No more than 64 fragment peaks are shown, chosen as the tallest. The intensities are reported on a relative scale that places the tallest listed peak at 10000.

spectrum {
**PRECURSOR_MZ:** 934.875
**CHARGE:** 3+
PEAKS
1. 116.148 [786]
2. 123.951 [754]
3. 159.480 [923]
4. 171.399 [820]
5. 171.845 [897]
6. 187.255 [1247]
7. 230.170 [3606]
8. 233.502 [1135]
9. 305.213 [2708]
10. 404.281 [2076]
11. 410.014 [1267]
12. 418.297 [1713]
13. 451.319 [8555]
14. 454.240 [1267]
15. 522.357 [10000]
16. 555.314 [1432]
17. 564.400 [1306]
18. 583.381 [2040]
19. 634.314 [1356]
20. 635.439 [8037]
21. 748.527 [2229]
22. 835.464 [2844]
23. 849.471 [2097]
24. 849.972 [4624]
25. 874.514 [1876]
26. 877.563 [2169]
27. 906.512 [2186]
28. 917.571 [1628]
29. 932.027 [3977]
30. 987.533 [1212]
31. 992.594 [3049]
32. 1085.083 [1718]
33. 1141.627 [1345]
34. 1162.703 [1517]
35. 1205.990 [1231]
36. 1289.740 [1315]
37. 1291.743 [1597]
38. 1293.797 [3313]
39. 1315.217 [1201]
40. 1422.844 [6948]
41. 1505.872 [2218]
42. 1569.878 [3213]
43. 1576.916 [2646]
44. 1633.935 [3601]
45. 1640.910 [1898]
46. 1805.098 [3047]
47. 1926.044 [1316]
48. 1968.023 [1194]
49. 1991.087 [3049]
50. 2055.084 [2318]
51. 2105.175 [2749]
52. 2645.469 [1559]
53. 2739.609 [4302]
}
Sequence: (tmtpro)-VK(tmtpro)NLTEEM(ox)AGLDEIIAK(tmtpro)
Estimated probability: 99%
Calculated monoisotopic mass: 2801.6030 Da | Backbone bonds with an ion: 12 of 16 | Protein match: Myosin-6 (Myh6, Q02566) | Residues: 977-993 | Species: Mus musculus | Neutral mass: 2801.603 Da
Fragment annotation: y1 451.32; y2 522.36; y3 635.44; y4 748.53; y5 877.56; y6 992.59; y8 1162.70; b1 404.28; b6 1293.80; b7 1422.84; b8 1569.88; b9 1640.91; b10++ 849.47; b12 1926.04; b13 2055.08; b8-CH4SO 1505.87; b9-CH4SO 1576.92; b10-CH4SO 1633.94; b13-CH4SO 1991.09; cleaved tag 305.21

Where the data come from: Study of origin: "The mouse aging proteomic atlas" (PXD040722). Origin (species): Mus musculus. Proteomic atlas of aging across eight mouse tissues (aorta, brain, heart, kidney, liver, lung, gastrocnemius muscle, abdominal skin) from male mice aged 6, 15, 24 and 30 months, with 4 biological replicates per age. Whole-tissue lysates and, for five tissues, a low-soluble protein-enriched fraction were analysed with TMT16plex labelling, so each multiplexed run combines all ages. Recorded for this sample: strain: C57BL/6J; genotype: wild type; mixed in run: ages 6, 15, 24 and 30 months. Cleavage enzyme: trypsin. Instrument: Orbitrap Fusion Lumos.